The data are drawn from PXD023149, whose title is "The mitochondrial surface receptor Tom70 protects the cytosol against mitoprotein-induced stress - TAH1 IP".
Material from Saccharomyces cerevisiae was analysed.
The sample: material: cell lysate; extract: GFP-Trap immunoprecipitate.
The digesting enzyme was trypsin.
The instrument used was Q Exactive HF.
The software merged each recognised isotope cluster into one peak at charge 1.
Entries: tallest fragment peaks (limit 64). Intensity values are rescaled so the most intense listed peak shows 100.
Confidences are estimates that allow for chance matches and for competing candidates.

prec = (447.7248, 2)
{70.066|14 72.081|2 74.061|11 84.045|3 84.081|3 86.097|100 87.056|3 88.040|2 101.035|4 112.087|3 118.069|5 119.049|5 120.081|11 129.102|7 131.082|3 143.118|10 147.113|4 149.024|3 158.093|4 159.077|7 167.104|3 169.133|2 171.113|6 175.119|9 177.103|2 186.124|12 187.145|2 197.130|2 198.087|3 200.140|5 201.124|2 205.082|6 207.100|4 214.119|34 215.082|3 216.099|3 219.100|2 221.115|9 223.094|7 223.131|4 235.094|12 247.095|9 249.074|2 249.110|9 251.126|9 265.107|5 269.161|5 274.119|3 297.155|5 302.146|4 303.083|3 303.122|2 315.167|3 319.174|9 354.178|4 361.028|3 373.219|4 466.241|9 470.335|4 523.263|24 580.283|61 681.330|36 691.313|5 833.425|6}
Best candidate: (+43.01)-GLTGGFGSR
Posterior probability: 85%
Molecular formula: C37H59N13O13
Bonds covered: 7 of 8
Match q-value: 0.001
Residues whose order the peaks leave open: G7-S8
Ion assignments: immonium T (74.061), immonium L/I (86.097), b1 (101.035), immonium R-NH3 (112.087), immonium F (120.081), int TG-CO (131.082), y1-NH3 (158.093), int TG (159.077), y1 (175.119), a2 (186.124), int TGG-H2O (198.087), b2 (214.119), int TGG (216.099), b3-H2O (297.155), y3-NH3 (302.146), b3 (315.167), y3 (319.174), b4-H2O (354.178), y4 (466.241), y5 (523.263), y6 (580.283), y7 (681.330)